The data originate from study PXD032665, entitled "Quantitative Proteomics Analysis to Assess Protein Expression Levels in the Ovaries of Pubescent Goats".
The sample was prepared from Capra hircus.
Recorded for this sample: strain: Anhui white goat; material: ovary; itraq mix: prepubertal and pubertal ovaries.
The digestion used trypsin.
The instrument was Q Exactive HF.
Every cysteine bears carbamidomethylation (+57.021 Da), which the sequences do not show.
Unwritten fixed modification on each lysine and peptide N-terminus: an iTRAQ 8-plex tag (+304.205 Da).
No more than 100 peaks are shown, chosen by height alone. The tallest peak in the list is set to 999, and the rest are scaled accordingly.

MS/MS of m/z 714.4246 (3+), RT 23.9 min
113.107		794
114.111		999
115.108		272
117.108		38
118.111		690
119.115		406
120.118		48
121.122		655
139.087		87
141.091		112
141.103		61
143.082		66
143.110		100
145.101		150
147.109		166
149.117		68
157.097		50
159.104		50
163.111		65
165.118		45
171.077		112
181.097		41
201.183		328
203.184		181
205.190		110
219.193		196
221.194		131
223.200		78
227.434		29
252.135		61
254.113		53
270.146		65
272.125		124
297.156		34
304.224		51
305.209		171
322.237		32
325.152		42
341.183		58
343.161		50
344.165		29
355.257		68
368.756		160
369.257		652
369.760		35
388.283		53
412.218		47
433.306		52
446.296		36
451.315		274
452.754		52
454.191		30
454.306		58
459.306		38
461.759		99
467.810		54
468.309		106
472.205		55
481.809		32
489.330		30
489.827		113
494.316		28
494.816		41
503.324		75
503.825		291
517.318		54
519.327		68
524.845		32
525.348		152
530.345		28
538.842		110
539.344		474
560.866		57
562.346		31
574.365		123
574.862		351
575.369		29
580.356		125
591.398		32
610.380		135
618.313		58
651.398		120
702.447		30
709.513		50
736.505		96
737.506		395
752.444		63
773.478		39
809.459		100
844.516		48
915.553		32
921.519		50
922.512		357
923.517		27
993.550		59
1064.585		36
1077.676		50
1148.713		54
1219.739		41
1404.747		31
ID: KPTAAAAP(ox)GTAEK (90%)
Chemical formula: C73[13C]21H161N24[15N]3O28
Explained intensity: 68%
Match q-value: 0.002
Stretches of unproven order: P2-T3
Peak labels:
  114.111 reporter
  113.107 reporter
  118.111 reporter
  121.122 reporter
  369.257 b1++
  539.344 b5++
  119.115 reporter
  737.506 b1
  922.512 y6
  574.862 b6++
  503.825 b4++
  451.315 y1
  115.108 reporter
  305.209 whole tag
  610.380 b7++
  580.356 y2
  272.125 int P(ox)GT
  651.398 y3
  171.077 int P(ox)G
  468.309 b3++
  809.459 y5
  461.759 y6++
  143.082 int AA
  752.444 y4
  993.550 y7
  1148.713 b6
  254.113 int P(ox)GT-H2O
  433.306 y1-H2O
  452.754 y6-H2O++
  709.513 a1
  343.161 int AP(ox)GT
  1077.676 b5
  120.118 reporter
  412.218 int PTAAA
  494.816 b4-H2O++
  1219.739 b7
  459.306 b3-H2O++
  117.108 reporter
  1064.585 y8
  369.760 b1++ isotope
  1404.747 y12
  562.346 y2-H2O
  575.369 b6++ isotope
  530.345 b5-H2O++
  923.517 y6 isotope